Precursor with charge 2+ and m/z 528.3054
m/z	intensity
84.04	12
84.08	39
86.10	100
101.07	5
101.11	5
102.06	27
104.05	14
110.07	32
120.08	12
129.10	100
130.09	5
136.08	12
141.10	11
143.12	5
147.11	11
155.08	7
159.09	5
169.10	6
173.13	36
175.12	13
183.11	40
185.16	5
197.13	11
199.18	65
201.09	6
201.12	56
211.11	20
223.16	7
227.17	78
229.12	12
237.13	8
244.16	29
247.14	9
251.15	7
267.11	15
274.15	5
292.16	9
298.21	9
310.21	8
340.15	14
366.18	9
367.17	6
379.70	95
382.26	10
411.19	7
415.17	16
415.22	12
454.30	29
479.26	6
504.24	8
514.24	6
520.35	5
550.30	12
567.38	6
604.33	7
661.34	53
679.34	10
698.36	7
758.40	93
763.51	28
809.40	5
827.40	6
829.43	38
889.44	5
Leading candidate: LLAPGGMQIR
Assignment confidence: secure
Modifications: none
Formula: C46H82N14O12S
Explained intensity: 46%
Bonds covered: 5 of 9
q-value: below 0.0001
Order taken from the database: G6-I9
Identified fragments: Q-NH3 immonium 84.04, L/I immonium 86.10, Q immonium 101.07, M immonium 104.05, internal AP-CO 141.10, internal PG 155.08, internal AP 169.10, y1 175.12, a2 199.18, b2 227.17, b3 298.21, y7++ 379.70, y8++ 415.22, y5 604.33, y6 661.34, y7 758.40, y8 829.43

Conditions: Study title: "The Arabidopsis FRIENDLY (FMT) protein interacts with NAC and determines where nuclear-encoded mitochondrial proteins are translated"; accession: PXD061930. The biological source of the sample is Arabidopsis thaliana. Experimental condition: material: seedlings; time: 8 days growth, 6 h biotin labelling; medium: liquid medium; extract: streptavidin-purified biotinylated proteins, on-bead trypsin digest. Digestion was done with trypsin. These spectra were measured on Q Exactive Plus.